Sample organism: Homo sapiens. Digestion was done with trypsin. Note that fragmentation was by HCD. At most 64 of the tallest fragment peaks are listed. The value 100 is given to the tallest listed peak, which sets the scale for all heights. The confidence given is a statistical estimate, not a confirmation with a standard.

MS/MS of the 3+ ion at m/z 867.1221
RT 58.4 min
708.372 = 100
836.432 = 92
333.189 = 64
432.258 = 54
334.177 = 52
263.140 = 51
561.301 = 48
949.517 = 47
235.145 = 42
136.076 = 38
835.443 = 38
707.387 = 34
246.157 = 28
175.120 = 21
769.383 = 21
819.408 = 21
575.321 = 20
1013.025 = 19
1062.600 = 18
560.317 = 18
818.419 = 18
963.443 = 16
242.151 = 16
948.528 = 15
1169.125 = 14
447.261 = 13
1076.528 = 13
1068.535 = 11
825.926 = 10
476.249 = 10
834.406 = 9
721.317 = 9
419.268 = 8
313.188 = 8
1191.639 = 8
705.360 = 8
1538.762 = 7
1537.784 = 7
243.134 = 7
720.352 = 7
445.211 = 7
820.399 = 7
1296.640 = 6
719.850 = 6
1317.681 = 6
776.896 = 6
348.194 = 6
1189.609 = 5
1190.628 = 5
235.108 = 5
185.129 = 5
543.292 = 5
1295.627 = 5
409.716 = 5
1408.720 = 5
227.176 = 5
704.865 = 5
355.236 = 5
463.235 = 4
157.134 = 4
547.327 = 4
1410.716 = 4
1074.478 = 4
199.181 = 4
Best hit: VYALQPLDHEELELLQFQ[+0.9840]VSAR, likely; alternatively VYALQPLDHEELELLQ[+0.9840]FQVSAR, unlikely
The peaks do not settle the modification site.
Matched peaks, taking the likeliest candidate:
708.372 = 100 "y6"
836.432 = 92 "y7"
333.189 = 64 "y3"
432.258 = 54 "y4"
334.177 = 52 "b3"
263.140 = 51 "b2"
561.301 = 48 "y5"
949.517 = 47 "y8"
235.145 = 42 "a2"
136.076 = 38 "Y immonium"
835.443 = 38 "?"
707.387 = 34 "?"
246.157 = 28 "y2"
175.120 = 21 "y1"
769.383 = 21 "b13++"
819.408 = 21 "y7-NH3"
575.321 = 20 "b5"
1013.025 = 19 "y17++"
1062.600 = 18 "y9"
560.317 = 18 "?"
818.419 = 18 "y7-H2O"
963.443 = 16 "?"
242.151 = 16 "int. LQ"
948.528 = 15 "?"
1169.125 = 14 "?"
447.261 = 13 "b4"
1076.528 = 13 "?"
1068.535 = 11 "y18-NH3++"
825.926 = 10 "b14++"
476.249 = 10 "int. YALQ"
834.406 = 9 "?"
721.317 = 9 "int. PLDHEE"
419.268 = 8 "a4"
313.188 = 8 "int. ALQ"
1191.639 = 8 "y10"
705.360 = 8 "b12++ isotope"
1538.762 = 7 "?"
1537.784 = 7 "?"
243.134 = 7 "int. EL"
720.352 = 7 "?"
445.211 = 7 "?"
820.399 = 7 "?"
1296.640 = 6 "b11 isotope"
719.850 = 6 "?"
1317.681 = 6 "?"
776.896 = 6 "?"
348.194 = 6 "int. YAL"
1189.609 = 5 "?"
1190.628 = 5 "?"
235.108 = 5 "int. YA"
185.129 = 5 "int. AL"
543.292 = 5 "y5-H2O"
1295.627 = 5 "b11"
409.716 = 5 "y7-H2O++"
1408.720 = 5 "b12"
227.176 = 5 "int. LL"
704.865 = 5 "b12++"
355.236 = 5 "int. LLQ"
463.235 = 4 "int. PLDH"
157.134 = 4 "int. AL-CO"
547.327 = 4 "a5"
1410.716 = 4 "?"
1074.478 = 4 "?"
199.181 = 4 "int. LL-CO"